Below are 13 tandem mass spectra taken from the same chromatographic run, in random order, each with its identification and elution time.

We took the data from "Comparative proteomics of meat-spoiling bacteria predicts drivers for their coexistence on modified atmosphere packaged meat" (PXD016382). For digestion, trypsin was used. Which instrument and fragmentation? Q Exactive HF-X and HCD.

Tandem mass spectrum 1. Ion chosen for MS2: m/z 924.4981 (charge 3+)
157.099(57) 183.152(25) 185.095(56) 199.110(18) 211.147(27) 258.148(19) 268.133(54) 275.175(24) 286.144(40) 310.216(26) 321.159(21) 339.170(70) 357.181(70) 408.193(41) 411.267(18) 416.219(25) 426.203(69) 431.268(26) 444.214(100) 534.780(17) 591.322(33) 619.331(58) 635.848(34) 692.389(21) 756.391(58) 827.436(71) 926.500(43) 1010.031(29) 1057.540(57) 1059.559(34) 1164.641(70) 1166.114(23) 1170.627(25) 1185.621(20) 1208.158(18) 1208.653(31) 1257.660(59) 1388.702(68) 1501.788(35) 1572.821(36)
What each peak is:
157.099: a2+
183.152: int. PI-CO
185.095: b2+
199.110: int. PT
211.147: int. PI
258.148: a3+
268.133: b3-H2O+
275.175: y2+
286.144: b3+
310.216: int. PIV
339.170: b4-H2O+
357.181: b4+
411.267: int. PIVT
416.219: a5+
426.203: b5-H2O+
431.268: y4+
444.214: b5+
619.331: y6+
756.391: y7+
827.436: y8+
926.500: y9+
1010.031: y19++
1057.540: y10+
1059.559: y20++
1164.641: y22++
1170.627: y11+
1208.158: y23++
1208.653: y23++ iso1
1257.660: y12+
1388.702: y13+
1501.788: y14+
1572.821: y15+
Assignment: SPTASPIVTMTLAIMSLMVAHGMGVQK (99%)
Elution time: 69.4 minutes

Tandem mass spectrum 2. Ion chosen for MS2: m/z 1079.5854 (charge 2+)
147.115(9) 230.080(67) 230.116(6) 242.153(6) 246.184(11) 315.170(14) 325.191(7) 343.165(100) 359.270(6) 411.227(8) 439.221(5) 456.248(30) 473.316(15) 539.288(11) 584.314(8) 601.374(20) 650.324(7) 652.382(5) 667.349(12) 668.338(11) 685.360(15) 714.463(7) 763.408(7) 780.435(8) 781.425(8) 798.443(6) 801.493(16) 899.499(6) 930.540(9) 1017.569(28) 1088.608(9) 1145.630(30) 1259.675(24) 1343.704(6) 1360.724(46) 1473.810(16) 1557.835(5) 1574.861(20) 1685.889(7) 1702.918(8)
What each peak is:
147.115: y1+
230.080: b2+
230.116: int. QT
242.153: int. LQ
246.184: y2+
315.170: a3+
343.165: b3+
359.270: y3+
439.221: b4-NH3+
456.248: b4+
473.316: y4+
584.314: b5+
601.374: y5+
667.349: b6-H2O+
668.338: b6-NH3+
685.360: b6+
714.463: y6+
780.435: b7-H2O+
781.425: b7-NH3+
798.443: b7+
801.493: y7+
899.499: b8+
930.540: y8+
1017.569: y9+
1088.608: y10+
1145.630: y11+
1259.675: y12+
1343.704: y13-NH3+
1360.724: y13+
1473.810: y14+
1557.835: y15-NH3+
1574.861: y15+
1685.889: y16-NH3+
1702.918: y16+
Assignment: DNLLQTLTNGASESIQNLVK (99%)
Elution time: 69.3 minutes

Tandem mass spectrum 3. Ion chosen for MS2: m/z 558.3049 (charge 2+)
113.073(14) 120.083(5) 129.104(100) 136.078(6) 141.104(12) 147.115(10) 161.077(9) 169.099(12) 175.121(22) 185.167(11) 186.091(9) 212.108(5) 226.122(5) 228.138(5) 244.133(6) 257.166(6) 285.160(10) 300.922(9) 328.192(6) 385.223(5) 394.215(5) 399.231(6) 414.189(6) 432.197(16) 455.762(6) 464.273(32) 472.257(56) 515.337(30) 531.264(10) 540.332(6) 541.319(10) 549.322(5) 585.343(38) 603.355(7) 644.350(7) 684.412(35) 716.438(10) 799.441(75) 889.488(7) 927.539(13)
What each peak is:
141.104: int. PA-CO
161.077: a2+
169.099: int. PA
175.121: y1+
244.133: int. KD
328.192: int. DVL
414.189: b4-H2O+
432.197: b4+
455.762: y8-NH3++
464.273: y8++
472.257: y4+
531.264: b5+
585.343: y5+
644.350: b6+
684.412: y6+
799.441: y7+
927.539: y8+
Assignment: GMKDVLPAER (99%)
Elution time: 35.4 minutes

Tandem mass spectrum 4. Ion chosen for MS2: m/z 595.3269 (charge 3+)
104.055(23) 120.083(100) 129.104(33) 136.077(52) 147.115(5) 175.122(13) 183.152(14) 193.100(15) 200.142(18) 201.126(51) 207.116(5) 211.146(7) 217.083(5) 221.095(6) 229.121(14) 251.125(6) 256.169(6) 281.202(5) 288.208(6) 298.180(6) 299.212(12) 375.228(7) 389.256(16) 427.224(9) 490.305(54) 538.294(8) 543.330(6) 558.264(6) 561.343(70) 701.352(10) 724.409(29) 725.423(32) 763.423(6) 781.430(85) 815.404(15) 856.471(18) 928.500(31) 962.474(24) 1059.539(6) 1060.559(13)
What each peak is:
104.055: imm M
120.083: imm F
136.077: imm Y
175.122: y1+
183.152: int. PL-CO
193.100: int. GY-CO
200.142: b2+
201.126: int. LS
211.146: int. PL
217.083: int. SE
221.095: int. GY
281.202: b3-H2O+
288.208: y2+
298.180: int. PLS
299.212: b3+
389.256: y3+
427.224: int. PLSE
490.305: y4+
543.330: y5-H2O+
558.264: int. PLSEM
561.343: y5+
724.409: y6+
725.423: b7+
763.423: y7-H2O+
781.430: y7+
856.471: b8+
928.500: y8+
1059.539: y9+
1060.559: b10+
Assignment: AKVPLSEMFGYATTLR (99%)
Elution time: 55.6 minutes

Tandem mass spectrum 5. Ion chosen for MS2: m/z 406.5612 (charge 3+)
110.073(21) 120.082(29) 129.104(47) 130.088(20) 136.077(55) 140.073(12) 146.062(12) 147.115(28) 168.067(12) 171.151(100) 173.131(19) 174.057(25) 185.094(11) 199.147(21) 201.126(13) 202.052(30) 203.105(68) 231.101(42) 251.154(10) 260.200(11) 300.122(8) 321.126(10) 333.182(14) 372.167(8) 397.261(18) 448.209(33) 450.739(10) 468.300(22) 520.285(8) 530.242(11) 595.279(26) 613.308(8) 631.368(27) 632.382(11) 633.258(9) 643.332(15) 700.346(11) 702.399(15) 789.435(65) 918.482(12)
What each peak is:
110.073: imm H
129.104: y1-H2O+
130.088: y1-NH3+
136.077: imm Y
147.115: y1+
171.151: a2+
173.131: int. VT-CO
199.147: b2+
201.126: int. VT
203.105: int. TE-CO
231.101: int. TE
251.154: int. HL
260.200: y2+
397.261: y3+
450.739: y8-H2O++
468.300: y4+
631.368: y5+
702.399: y6+
789.435: y7+
918.482: y8+
Assignment: VVTESAYAHLK (99%)
Elution time: 33.4 minutes

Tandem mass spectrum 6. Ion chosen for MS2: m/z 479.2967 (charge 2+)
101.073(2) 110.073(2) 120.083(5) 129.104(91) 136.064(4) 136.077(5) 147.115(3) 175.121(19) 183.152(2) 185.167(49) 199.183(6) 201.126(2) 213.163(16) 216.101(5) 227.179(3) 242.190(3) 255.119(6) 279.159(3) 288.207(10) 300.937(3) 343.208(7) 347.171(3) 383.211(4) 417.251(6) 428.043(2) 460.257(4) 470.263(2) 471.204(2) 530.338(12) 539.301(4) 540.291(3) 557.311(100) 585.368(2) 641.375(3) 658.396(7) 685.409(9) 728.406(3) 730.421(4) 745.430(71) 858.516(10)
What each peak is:
101.073: imm Q
175.121: y1+
185.167: a2+
201.126: int. LS
213.163: b2+
216.101: int. SQ
288.207: y2+
417.251: y3+
530.338: y4+
641.375: y5-NH3+
658.396: y5+
728.406: y6-NH3+
745.430: y6+
858.516: y7+
Assignment: VLSQLELR (99%)
Elution time: 45.3 minutes

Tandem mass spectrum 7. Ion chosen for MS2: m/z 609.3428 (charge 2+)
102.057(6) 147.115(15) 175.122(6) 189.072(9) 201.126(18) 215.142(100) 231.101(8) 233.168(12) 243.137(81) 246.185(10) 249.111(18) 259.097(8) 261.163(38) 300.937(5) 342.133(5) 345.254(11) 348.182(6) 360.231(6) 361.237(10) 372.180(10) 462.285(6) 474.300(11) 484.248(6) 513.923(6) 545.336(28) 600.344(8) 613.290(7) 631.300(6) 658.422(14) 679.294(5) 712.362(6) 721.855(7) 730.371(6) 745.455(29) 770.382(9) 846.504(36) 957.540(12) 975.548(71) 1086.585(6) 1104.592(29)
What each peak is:
102.057: imm E
147.115: y1+
201.126: int. SL
215.142: a2+
231.101: int. ET
243.137: b2+
246.185: y2+
259.097: int. EE
345.254: y3+
372.180: b3+
474.300: y4+
545.336: y5+
658.422: y6+
745.455: y7+
846.504: y8+
957.540: y9-H2O+
975.548: y9+
1086.585: y10-H2O+
1104.592: y10+
Assignment: IEETSLAEVVK (99%)
Elution time: 45.4 minutes

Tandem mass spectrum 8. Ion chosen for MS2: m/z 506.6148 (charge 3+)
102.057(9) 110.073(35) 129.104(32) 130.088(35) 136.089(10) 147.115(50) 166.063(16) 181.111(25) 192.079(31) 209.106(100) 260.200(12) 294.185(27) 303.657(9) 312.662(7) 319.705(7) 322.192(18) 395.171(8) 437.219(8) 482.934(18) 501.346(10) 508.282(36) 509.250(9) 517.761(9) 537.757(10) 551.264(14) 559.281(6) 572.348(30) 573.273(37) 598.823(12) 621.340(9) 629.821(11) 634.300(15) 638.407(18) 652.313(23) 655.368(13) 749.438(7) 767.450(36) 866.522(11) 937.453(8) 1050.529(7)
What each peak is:
102.057: imm E
110.073: imm H
129.104: y1-H2O+
130.088: y1-NH3+
147.115: y1+
181.111: a2+
209.106: b2+
260.200: y2+
319.705: y5++
322.192: b3+
395.171: int. EHQ
437.219: b4+
482.934: y12+++
501.346: y4+
509.250: b9++
551.264: b5+
573.273: b10++
598.823: y10++
629.821: b11++
634.300: b6-H2O+
638.407: y5+
652.313: b6+
655.368: y11++
749.438: y6-H2O+
767.450: y6+
866.522: y7+
Assignment: AHIDNTVEHQLIK (99%)
Elution time: 36.1 minutes

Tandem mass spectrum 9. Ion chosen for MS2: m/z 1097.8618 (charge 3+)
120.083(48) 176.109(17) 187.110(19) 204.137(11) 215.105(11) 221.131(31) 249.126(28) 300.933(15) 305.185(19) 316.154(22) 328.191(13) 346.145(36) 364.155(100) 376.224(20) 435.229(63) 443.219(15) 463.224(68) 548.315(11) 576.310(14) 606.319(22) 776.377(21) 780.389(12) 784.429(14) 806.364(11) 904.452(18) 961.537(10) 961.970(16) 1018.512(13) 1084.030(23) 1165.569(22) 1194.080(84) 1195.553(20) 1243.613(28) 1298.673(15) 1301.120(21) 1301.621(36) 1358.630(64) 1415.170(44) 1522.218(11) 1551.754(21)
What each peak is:
120.083: imm F
187.110: y2-NH3+
204.137: y2+
215.105: int. DV
221.131: a2+
249.126: b2+
305.185: y3+
316.154: int. TDV
328.191: int. DVI
346.145: b3-H2O+
364.155: b3+
376.224: y4+
435.229: a4+
443.219: int. DVID
463.224: b4+
548.315: a5+
576.310: b5+
606.319: y6+
780.389: y14++
806.364: b7+
904.452: y16++
961.537: y9+
961.970: y17++
1018.512: y18++
1084.030: y19++
1165.569: y20++
1194.080: y21++
1243.613: y22++
1301.120: y23++
1301.621: y23++ iso1
1358.630: y24++
1415.170: y25++
1522.218: y27++
Assignment: FTDVIDDVGYMIDFTPRDDDELITEATGK (99%)
Elution time: 65.4 minutes

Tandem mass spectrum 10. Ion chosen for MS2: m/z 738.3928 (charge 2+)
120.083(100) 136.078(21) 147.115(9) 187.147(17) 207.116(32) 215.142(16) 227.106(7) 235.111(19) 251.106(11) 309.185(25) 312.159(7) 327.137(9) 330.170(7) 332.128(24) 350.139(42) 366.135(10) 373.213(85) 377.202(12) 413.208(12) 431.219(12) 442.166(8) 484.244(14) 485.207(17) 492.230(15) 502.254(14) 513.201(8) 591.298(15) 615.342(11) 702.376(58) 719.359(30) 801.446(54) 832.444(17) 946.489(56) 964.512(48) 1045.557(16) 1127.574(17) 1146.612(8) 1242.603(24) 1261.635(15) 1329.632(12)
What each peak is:
187.147: a2+
215.142: b2+
312.159: b3-H2O+
330.170: b3+
377.202: y3+
413.208: b4-H2O+
431.219: b4+
492.230: y4+
591.298: y5+
719.359: y6+
832.444: y7+
946.489: y8+
1045.557: y9+
1146.612: y10+
1261.635: y11+
Assignment: LTDTVNLQVDMAR (99%)
Probable second peptide in the scan: FSDYYVSIEPEK, charge 2, m/z 738.86; its peaks: y1+ 147.115, b2+ 235.111, b3+ 350.139, y3+ 373.213, y4+ 502.254, b4+ 513.201, y5+ 615.342, y6+ 702.376, y7+ 801.446, y8+ 964.512, y9+ 1127.574, y10+ 1242.603, y11+ 1329.632
Elution time: 47.9 minutes

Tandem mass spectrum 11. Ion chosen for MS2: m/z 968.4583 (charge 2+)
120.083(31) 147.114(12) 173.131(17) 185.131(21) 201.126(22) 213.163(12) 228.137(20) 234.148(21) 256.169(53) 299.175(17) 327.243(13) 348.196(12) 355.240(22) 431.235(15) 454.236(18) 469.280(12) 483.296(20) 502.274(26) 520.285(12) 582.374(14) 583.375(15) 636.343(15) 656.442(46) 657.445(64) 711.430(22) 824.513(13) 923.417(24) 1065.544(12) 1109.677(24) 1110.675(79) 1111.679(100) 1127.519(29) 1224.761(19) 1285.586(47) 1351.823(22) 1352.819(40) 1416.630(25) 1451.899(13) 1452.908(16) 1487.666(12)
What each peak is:
120.083: imm F
147.114: y1+
173.131: a2+
201.126: b2+
348.196: b3+
431.235: b4-H2O+
502.274: b5-H2O+
520.285: b5+
636.343: y5+
923.417: y8+
1127.519: y10+
1285.586: y12+
1416.630: y13+
1487.666: y14+
Assignment: SLFTAMGTGFGDDFNVEK (99%)
Elution time: 60.1 minutes

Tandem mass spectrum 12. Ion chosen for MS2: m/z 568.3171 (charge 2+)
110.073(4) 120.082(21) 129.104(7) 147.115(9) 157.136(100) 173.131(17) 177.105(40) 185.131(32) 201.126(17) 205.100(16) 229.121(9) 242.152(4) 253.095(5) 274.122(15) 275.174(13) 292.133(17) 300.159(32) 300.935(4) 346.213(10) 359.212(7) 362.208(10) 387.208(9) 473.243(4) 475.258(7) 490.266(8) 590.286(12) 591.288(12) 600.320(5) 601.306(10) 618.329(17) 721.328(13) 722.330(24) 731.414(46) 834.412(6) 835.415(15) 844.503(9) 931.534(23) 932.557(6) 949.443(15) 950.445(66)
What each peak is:
120.082: imm F
129.104: y1-H2O+
147.115: y1+
177.105: a2+
205.100: b2+
274.122: b3-H2O+
275.174: y2+
292.133: b3+
362.208: y3+
387.208: b4-H2O+
473.243: y4-NH3+
490.266: y4+
600.320: y5-H2O+
601.306: y5-NH3+
618.329: y5+
731.414: y6+
844.503: y7+
931.534: y8+
Assignment: GFSILQQSQK (99%)
Probable second peptide in the scan: AIDLMDEAGAK, charge 2, m/z 567.29; its peaks: b2+ 185.131, b3+ 300.159, y4+ 346.213, y5+ 475.258, y6+ 590.286, y7+ 721.328, y8+ 834.412, y9+ 949.443
Elution time: 44.1 minutes

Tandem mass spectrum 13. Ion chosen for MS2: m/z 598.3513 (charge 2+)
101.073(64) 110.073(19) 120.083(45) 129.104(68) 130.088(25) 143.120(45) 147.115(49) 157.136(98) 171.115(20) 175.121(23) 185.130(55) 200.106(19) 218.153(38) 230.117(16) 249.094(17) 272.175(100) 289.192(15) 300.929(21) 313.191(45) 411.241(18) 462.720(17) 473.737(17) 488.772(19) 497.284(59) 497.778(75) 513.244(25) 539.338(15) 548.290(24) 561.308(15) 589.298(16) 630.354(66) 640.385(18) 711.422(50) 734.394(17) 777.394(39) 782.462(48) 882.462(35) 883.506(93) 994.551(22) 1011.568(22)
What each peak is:
101.073: imm Q
110.073: imm H
129.104: y1-H2O+
130.088: y1-NH3+
147.115: y1+
157.136: a2+
185.130: b2+
218.153: y2+
230.117: int. QT
289.192: y3+
313.191: b3+
497.284: y10-H2O++
497.778: y10-NH3++
539.338: y5+
640.385: y6+
711.422: y7+
777.394: b8-NH3+
782.462: y8+
883.506: y9+
994.551: y10-NH3+
1011.568: y10+
Assignment: ALQTAATHLAAK (99%)
Elution time: 31.0 minutes